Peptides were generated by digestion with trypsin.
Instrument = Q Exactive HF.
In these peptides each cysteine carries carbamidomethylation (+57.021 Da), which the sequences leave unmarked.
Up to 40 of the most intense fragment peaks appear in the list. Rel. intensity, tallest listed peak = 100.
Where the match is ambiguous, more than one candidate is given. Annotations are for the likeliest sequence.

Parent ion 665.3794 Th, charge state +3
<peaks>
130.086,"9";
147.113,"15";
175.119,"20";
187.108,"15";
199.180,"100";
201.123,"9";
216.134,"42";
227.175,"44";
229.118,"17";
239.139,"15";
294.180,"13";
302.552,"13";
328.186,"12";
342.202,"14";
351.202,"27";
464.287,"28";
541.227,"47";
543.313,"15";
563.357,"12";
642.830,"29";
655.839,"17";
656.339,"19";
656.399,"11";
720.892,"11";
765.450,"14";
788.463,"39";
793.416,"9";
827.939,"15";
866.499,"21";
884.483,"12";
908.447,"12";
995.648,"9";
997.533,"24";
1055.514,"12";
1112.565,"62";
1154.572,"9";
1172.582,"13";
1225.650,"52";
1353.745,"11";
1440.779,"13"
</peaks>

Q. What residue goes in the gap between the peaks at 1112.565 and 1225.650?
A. It works out to 113.085, which fits leucine or isoleucine (L/I) (residue mass 113.084).

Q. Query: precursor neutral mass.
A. It is 1993.116 Da, since (m/z − 1.00728) × 3 gives that value.

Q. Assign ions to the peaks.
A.
y1 +K: 147.113
y2 +F: 294.180
y3 +G: 351.202
y4 +L: 464.287
y5 +V: 563.357
y7 +TT: 765.450
y8 +T: 866.499
y9 +M: 997.533
y10 +D: 1112.565
y11 +I: 1225.650
y12 +K: 1353.745
y13 +S: 1440.779
y13++: 720.892
y15++ +DV: 827.939
y16++ +I: 884.483
b2 +IL: 227.175
y1-NH3: 130.086
a2: 199.180
internal VS: 187.108
internal TV: 201.123
internal SK: 216.134
internal ID: 229.118
internal IDV: 328.186
internal LID: 342.202

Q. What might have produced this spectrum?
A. ILIDVSKIDMTTTVLGFK
Estimated confidence: 99%
Other contenders: none found